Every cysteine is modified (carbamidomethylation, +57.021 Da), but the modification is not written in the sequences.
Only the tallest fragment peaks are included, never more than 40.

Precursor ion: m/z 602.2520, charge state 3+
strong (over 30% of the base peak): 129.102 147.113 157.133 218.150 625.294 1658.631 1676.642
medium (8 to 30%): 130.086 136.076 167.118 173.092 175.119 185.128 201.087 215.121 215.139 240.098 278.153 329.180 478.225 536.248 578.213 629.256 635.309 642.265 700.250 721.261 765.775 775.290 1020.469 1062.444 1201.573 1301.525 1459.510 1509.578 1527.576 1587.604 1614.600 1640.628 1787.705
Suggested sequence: KMEDGVGCLETAEEAK and a calcium ion in place of two protons (+37.947 Da), position not fixed by the fragments
ID confidence: possible, 40%
Explained peaks: y1-H2O 129.102; b15 1658.631; y15 1676.642; y1 147.113; y2 218.150; y1-NH3 130.086; y12 1301.525; y12-H2O²⁺ 642.265; b14 1587.604; b15-H2O 1640.628; b13-NH3²⁺ 721.261; y3-H2O 329.180

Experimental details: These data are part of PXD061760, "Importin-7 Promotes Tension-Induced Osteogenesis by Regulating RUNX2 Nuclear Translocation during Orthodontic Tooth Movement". The sample is from Rattus norvegicus. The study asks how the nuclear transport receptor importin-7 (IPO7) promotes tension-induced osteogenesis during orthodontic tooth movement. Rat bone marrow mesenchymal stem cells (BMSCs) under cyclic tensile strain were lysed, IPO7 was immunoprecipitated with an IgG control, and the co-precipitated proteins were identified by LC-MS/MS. Experimental condition: material: bone marrow mesenchymal stem cells (lysate); pull-down: anti-IPO7 antibody; extract: immunoprecipitate. The protease here was trypsin. The instrument was Q Exactive. Fragments with a clear isotope pattern were recalculated as singly charged ions.